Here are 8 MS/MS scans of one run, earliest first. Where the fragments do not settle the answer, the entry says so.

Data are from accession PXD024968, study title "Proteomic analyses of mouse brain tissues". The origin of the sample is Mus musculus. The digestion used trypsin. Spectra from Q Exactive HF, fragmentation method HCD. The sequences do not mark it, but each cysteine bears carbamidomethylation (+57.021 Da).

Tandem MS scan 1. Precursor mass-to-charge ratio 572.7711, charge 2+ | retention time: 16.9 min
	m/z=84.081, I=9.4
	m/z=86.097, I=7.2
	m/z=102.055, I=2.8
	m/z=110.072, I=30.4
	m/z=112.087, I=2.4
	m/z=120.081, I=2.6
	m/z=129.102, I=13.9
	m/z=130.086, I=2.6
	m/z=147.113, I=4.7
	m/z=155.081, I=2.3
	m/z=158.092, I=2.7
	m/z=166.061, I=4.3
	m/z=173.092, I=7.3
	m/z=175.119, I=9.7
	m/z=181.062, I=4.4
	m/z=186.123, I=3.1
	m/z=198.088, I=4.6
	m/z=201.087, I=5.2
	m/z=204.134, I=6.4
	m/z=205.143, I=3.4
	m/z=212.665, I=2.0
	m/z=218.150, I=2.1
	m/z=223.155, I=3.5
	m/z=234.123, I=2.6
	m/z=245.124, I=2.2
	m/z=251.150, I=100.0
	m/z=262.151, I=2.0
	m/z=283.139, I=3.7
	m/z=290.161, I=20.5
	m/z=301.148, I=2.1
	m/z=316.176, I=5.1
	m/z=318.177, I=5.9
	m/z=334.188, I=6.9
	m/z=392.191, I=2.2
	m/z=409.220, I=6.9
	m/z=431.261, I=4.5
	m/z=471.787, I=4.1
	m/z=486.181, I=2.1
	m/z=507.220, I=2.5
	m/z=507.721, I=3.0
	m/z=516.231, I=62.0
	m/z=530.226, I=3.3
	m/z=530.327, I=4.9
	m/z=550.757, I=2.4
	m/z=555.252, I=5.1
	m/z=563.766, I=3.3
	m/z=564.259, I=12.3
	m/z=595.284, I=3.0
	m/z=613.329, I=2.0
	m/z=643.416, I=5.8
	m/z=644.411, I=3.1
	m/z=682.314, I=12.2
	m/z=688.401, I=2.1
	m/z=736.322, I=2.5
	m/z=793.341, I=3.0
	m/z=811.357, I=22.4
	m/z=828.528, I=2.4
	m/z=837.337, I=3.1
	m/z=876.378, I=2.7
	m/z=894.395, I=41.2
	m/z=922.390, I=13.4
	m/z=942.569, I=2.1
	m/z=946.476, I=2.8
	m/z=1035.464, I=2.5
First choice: LHT[Dehydrated]ESGEFSR
Est. probability: 90%
Modifications: dehydration on T3; Chemical formula: C49H73N15O17; Precursor error: -2.8 ppm; Explained intensity: 66%; Species: Mus musculus; Order taken from the database: G6-E7
Assignments: 86.097 imm(L/I); 102.055 imm(E); 110.072 imm(H); 112.087 imm(R-NH3); 120.081 imm(F); 158.092 y1-NH3; 175.119 y1; 223.155 a2; 245.124 y2-NH3; 251.150 b2; 262.151 y2; 316.176 b3-H2O; 334.188 b3; 392.191 y3-NH3; 409.220 y3; 507.721 y9-NH3++; 516.231 y9++; 563.766 p-H2O++; 564.259 p-NH3++; 595.284 y5; 682.314 y6; 736.322 b7; 793.341 y7-H2O; 811.357 y7; 876.378 y8-H2O; 894.395 y8

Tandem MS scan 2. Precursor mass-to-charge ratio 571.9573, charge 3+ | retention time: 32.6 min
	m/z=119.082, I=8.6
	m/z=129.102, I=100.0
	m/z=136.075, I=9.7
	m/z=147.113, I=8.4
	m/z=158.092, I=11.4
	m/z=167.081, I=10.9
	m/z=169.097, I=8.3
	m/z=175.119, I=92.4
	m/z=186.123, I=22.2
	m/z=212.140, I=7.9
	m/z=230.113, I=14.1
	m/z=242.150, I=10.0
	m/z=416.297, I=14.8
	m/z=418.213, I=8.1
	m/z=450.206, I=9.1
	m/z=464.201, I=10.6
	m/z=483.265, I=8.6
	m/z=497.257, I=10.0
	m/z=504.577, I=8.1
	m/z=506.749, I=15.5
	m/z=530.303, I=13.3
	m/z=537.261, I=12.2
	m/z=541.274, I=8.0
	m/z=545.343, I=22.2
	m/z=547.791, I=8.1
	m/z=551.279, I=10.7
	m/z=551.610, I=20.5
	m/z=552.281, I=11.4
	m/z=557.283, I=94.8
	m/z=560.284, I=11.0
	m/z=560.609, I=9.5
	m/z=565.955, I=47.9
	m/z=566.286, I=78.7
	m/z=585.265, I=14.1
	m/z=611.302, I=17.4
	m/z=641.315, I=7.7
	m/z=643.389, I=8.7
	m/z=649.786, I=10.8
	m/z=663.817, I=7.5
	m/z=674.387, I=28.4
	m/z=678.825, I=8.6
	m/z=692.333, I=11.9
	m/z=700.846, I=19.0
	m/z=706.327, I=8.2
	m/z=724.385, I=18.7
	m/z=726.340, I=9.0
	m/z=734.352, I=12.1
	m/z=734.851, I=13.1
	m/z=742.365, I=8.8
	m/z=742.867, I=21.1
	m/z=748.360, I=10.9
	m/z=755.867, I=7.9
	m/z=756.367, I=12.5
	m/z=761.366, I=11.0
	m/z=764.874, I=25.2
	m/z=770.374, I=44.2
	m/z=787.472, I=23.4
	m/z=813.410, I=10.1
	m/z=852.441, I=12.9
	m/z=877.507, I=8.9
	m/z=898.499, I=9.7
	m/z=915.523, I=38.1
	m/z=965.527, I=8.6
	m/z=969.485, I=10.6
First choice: none found

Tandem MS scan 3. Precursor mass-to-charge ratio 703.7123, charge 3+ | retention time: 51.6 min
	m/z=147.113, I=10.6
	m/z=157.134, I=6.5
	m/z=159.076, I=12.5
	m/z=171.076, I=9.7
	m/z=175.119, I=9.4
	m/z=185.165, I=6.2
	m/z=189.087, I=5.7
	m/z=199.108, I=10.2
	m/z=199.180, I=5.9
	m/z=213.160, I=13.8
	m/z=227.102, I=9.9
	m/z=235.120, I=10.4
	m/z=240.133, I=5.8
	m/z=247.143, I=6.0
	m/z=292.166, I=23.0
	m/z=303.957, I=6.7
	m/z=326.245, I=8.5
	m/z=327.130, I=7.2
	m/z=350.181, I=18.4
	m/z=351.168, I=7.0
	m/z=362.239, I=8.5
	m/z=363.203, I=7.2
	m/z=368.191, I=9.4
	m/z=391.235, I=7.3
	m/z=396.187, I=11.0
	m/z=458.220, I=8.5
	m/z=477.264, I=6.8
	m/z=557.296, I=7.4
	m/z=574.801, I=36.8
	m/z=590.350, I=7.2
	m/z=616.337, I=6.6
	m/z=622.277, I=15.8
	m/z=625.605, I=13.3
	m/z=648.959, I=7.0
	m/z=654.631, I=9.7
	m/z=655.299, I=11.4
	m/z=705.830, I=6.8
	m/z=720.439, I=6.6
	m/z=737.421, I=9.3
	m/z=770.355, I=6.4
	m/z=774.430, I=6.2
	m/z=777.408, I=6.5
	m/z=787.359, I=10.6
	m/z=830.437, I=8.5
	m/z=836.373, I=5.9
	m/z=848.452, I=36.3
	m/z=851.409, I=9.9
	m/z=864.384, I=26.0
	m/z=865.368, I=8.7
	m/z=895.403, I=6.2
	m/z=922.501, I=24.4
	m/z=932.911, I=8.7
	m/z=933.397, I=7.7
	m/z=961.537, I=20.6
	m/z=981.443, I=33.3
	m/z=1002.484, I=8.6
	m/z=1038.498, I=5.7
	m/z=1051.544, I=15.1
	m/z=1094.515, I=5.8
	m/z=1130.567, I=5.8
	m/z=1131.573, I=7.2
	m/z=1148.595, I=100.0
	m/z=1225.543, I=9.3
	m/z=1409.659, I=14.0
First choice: YKVLN[Deamidated]ASAIPEGQFIDSKK
Est. probability: 95%
Modifications: deamidation on N5; Chemical formula: C96H153N23O30; Precursor error: -0.1 ppm; Explained intensity: 48%; Order taken from the database: Y1-K2, L4-S7, G12-Q13, S17-K18
Assignments: 147.113 y1; 159.076 internal-AS; 185.165 internal-VL-CO; 199.108 internal-PE-CO; 213.160 internal-VL; 227.102 internal-PE; 292.166 b2; 362.239 y3; 391.235 b3; 477.264 y4; 574.801 y10++; 590.350 y5; 737.421 y6; 777.408 b7; 830.437 b8-H2O; 848.452 b8; 922.501 y8; 961.537 b9; 1051.544 y9; 1131.573 y10-NH3; 1148.595 y10

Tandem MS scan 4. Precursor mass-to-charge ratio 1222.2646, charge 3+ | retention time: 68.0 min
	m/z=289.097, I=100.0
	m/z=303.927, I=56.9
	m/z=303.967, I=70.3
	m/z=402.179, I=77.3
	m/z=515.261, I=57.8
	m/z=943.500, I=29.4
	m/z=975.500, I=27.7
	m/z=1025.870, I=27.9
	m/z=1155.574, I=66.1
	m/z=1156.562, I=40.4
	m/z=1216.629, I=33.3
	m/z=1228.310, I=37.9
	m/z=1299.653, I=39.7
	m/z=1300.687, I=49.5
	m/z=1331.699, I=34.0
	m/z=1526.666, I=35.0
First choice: CQILVSDIDYKHPLHEWTCLPDQNDVIQAR isolated at M+1
Est. probability: 60%
Assignments: 289.097 b2; 402.179 b3; 515.261 b4; 943.500 y8; 1155.574 y10

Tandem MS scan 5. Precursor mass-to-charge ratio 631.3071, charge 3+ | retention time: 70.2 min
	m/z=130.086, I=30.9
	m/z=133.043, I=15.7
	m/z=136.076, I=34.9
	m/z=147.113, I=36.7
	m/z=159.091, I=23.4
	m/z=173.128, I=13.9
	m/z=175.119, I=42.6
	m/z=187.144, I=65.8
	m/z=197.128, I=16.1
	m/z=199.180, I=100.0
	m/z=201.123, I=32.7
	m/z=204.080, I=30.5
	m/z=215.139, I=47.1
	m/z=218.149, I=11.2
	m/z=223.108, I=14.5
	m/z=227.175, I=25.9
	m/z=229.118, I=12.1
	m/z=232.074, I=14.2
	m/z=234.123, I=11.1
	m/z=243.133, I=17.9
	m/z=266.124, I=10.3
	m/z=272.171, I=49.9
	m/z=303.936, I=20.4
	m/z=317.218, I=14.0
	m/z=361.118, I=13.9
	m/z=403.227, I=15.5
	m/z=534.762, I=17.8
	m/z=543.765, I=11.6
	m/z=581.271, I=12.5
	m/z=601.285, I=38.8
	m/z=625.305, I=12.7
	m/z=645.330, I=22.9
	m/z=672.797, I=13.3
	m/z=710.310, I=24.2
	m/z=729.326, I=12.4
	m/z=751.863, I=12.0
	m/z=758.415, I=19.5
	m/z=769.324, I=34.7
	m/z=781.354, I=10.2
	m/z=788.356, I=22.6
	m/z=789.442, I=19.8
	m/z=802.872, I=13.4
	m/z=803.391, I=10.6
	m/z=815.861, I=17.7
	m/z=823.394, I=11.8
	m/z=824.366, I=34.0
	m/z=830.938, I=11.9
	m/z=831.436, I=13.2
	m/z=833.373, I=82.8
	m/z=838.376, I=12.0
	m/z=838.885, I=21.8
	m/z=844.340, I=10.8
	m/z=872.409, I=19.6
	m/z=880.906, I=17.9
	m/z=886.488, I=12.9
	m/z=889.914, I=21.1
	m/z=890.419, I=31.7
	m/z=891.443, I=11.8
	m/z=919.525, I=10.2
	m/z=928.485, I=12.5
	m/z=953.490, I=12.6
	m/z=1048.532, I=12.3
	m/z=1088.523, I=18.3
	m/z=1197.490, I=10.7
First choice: LLSYVDDEAFIRDVAK and a calcium ion in place of two protons (+37.947 Da), position not fixed by the fragments
Est. probability: 90%
Assignments: 130.086 y1-NH3; 136.076 imm(Y); 147.113 y1; 199.180 a2; 201.123 y2-NH3; 218.149 y2; 227.175 b2; 317.218 y3; 534.762 y9-H2O++; 543.765 y9++; 625.305 p-H2O+++; 788.356 b13++; 824.366 y14-H2O++; 833.373 y14++; 880.906 y15-H2O++; 889.914 y15++; 890.419 y15++ iso1; 919.525 y8

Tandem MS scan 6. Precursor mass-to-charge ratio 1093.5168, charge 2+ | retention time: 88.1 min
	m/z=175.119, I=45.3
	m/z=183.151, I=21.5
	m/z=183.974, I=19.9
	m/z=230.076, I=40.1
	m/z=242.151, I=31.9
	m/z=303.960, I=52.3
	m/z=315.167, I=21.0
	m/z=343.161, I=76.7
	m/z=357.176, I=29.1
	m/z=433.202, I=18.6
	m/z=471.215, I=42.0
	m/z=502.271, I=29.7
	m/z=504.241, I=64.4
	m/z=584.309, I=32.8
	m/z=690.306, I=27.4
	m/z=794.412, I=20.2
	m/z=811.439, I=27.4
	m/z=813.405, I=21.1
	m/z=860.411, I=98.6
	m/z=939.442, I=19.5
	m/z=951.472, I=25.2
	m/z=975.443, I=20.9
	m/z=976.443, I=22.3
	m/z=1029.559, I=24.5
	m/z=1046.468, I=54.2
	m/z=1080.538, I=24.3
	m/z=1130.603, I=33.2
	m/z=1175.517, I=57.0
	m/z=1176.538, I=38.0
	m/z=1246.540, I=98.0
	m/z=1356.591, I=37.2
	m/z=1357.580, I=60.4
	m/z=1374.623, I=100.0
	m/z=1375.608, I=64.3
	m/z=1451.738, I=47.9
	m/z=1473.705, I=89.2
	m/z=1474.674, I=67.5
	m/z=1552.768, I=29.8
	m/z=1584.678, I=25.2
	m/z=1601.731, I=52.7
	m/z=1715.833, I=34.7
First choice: NDLQLQVQAEADGLADAEER isolated at M+1
Est. probability: 85%
Modifications: none; Chemical formula: C89H145N27O37; Explained intensity: 67%; Species: Mus musculus; Order taken from the database: N1-D2, G13-L14, A15-D16
Assignments: 175.119 y1; 230.076 b2; 242.151 internal-LQ; 315.167 a3; 343.161 b3; 357.176 internal-DLQ; 433.202 y3; 471.215 b4; 504.241 y4; 584.309 b5; 690.306 y6; 794.412 b7-NH3; 811.439 b7; 860.411 y8; 975.443 y9; 976.443 y9 iso1; 1046.468 y10; 1175.517 y11; 1246.540 y12; 1356.591 y13-H2O; 1357.580 y13-NH3; 1374.623 y13; 1473.705 y14; 1601.731 y15

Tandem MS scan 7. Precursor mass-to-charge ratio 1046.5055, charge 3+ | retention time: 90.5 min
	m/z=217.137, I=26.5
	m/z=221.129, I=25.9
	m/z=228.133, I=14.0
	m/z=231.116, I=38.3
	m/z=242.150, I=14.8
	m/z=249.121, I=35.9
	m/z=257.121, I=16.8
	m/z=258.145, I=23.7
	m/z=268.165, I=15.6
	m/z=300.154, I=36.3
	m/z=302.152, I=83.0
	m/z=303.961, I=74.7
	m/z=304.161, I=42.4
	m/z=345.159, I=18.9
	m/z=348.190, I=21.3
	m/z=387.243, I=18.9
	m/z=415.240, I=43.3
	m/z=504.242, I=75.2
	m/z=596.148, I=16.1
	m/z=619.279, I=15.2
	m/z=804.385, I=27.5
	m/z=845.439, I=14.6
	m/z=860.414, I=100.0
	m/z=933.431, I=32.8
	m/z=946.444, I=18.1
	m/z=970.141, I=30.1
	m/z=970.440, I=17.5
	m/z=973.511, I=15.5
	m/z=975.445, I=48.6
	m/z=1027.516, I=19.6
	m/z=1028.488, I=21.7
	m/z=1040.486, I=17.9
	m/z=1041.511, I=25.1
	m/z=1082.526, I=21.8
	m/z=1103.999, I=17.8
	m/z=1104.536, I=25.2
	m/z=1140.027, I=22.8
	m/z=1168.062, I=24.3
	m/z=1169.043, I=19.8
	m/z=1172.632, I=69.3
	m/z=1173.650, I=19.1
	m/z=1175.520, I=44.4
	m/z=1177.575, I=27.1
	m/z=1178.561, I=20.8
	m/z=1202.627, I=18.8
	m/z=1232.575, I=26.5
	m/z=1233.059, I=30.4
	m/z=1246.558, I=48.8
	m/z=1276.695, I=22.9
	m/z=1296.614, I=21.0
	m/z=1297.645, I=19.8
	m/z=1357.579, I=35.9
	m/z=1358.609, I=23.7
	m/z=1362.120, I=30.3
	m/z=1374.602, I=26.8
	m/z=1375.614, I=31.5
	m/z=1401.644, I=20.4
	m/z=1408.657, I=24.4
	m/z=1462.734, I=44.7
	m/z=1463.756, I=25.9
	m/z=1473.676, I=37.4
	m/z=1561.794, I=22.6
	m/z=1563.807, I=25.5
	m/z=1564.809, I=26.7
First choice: MVALMQEKNDLQLQVQAEADGLADAEER + a sodium ion in place of a proton (+21.982 Da) (site open)
Est. probability: 90%
Species: Mus musculus
Assignments: 228.133 internal-QV; 231.116 b2; 242.150 internal-LQ; 258.145 internal-EK; 300.154 internal-LAD; 302.152 b3; 304.161 y2; 387.243 a4; 415.240 b4; 504.242 y4; 619.279 y5; 860.414 y8; 975.445 y9; 1027.516 b9-H2O; 1028.488 b9-NH3; 1040.486 p-H2O+++; 1103.999 y20++; 1168.062 b21++; 1175.520 y11; 1232.575 y22++; 1246.558 y12; 1296.614 y23++; 1357.579 y13-NH3; 1362.120 y24++; 1374.602 y13; 1375.614 y13 iso1; 1408.657 b26-H2O++; 1473.676 y14

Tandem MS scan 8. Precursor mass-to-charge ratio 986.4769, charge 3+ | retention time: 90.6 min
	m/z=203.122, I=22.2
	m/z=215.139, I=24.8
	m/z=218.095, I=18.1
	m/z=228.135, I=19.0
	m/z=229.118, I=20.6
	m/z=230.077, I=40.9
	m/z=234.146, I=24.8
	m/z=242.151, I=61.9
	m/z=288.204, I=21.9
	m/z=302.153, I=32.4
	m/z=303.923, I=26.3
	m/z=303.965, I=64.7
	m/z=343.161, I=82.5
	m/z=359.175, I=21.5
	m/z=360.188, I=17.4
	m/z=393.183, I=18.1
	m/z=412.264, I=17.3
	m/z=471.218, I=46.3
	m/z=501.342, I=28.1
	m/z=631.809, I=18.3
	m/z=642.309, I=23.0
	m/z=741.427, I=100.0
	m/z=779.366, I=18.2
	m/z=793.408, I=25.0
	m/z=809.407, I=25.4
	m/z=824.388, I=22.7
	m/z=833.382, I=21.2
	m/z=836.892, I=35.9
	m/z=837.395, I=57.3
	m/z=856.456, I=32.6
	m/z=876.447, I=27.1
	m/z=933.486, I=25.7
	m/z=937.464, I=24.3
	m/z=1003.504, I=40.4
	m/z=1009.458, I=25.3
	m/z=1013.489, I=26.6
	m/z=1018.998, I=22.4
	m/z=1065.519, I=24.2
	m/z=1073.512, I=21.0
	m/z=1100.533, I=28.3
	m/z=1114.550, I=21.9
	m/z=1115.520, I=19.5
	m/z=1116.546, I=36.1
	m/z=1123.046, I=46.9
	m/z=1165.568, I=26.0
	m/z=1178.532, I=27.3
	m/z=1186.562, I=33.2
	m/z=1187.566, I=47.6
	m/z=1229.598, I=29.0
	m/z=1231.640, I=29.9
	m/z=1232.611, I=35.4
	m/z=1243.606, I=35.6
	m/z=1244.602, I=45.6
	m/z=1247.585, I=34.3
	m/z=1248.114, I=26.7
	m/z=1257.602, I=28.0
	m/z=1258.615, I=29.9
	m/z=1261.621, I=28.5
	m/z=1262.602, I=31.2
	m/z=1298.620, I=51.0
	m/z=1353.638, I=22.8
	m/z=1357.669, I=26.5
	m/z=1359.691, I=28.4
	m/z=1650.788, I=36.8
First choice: NDLQLQ[Deamidated]VQAEAEGLADAEERCDQLIK
Est. probability: 35%
Assignments: 230.077 b2; 242.151 internal-GLA; 343.161 b3; 471.218 b4; 501.342 y4; 809.407 y14++; 1073.512 y19++; 1123.046 y20++; 1187.566 y21++; 1243.606 y10-H2O; 1244.602 y10-NH3; 1261.621 y10